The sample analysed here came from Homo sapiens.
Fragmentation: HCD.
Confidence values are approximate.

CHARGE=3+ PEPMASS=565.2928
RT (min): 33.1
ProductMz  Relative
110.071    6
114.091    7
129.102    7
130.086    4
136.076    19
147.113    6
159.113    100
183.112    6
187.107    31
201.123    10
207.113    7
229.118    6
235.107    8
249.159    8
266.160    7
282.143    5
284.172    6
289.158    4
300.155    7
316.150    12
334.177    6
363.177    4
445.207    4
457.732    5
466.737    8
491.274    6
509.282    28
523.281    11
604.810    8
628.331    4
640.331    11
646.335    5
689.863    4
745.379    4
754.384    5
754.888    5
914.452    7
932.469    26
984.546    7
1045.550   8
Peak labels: y1 +K at 147.11; y2 +H at 284.17; y4 +PQ at 509.28; y5 +H at 646.34; y8 +GTQ at 932.47; y8++ at 466.74; y9 +I at 1045.55; y9++ at 523.28; y10++ +Y at 604.81; y11++ +A at 640.33; y12++ +V at 689.86; y13++ +E at 754.38; b2 +SV at 187.11; b3 +E at 316.15; y1-H2O at 129.10; y1-NH3 at 130.09; y2-H2O at 266.16; y4-H2O at 491.27; y8-H2O at 914.45; y8-H2O++ at 457.73; y13-H2O++ at 745.38; a2 at 159.11; VE-CO internal at 201.12; AY-CO internal at 207.11; VE internal at 229.12; AY internal at 235.11; EVA-H2O internal at 282.14; EVA internal at 300.16; VAY internal at 334.18; QHP internal at 363.18; imm. H at 110.07; imm. Y at 136.08; y13++ isotope at 754.89
Assignment: SVEVAYIGTQHPQHK
Est. probability: 99%
Modified residues: none
Elemental formula: C75H116N22O23
Precursor mass error: -1.1 ppm
Matched intensity: 91%
Bond coverage: 10 of 14
Protein match: Trans-1,2-dihydrobenzene-1,2-diol dehydrogenase (DHDH, Q9UQ10)
Protein's organism: Homo sapiens
Measured neutral mass: 1692.857 Da
Residues whose order the peaks leave open: S1-V2, G8-Q10, P12-Q13